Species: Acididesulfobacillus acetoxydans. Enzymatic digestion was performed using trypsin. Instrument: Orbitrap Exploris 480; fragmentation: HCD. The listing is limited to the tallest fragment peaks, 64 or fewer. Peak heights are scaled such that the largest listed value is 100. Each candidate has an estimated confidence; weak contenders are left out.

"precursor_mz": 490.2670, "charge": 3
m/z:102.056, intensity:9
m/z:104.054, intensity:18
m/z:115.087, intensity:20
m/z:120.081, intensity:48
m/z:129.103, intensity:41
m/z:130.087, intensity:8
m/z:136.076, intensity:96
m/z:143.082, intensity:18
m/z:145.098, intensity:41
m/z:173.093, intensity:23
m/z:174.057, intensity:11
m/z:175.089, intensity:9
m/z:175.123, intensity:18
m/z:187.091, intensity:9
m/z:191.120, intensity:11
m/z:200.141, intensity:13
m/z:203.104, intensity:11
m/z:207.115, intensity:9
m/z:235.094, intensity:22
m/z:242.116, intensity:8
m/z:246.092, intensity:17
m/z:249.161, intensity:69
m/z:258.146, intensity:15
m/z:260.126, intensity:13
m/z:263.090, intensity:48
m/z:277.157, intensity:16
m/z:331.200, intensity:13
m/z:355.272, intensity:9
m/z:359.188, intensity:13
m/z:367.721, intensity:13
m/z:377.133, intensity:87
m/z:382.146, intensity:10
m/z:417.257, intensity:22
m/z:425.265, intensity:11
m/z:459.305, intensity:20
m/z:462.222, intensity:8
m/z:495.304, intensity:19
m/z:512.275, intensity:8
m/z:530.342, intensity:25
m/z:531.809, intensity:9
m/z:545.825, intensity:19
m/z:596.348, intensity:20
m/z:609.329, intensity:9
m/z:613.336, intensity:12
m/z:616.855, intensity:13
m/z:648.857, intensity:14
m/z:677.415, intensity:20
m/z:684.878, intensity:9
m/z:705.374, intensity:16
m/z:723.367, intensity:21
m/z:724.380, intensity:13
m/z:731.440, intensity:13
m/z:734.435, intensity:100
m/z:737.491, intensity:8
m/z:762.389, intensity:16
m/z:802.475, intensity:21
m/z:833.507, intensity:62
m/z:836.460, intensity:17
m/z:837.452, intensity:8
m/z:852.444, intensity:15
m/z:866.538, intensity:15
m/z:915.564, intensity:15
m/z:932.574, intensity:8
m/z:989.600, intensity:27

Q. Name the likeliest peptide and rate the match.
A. TAAYM(+15.99)IALSRVEK
How sure: almost certain, 99%
Could also be: n/a

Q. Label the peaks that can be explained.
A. 136.076 -> Imm-Y | 129.103 -> y(1)-H2O | 145.098 -> a(2) | 173.093 -> b(2) | 802.475 -> y(7) | 104.054 -> Imm-M | 915.564 -> y(8) | 258.146 -> y(2)-H2O | 648.857 -> y(11)++ | 616.855 -> y(11)-CH4SO++ | 731.440 -> y(6) | 613.336 -> y(10)++ | 382.146 -> AYM(+15.99) internal | 102.056 -> Imm-E | 531.809 -> y(9)++ | 130.087 -> y(1)-NH3

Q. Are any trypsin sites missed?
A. Uncut after R10; total 1.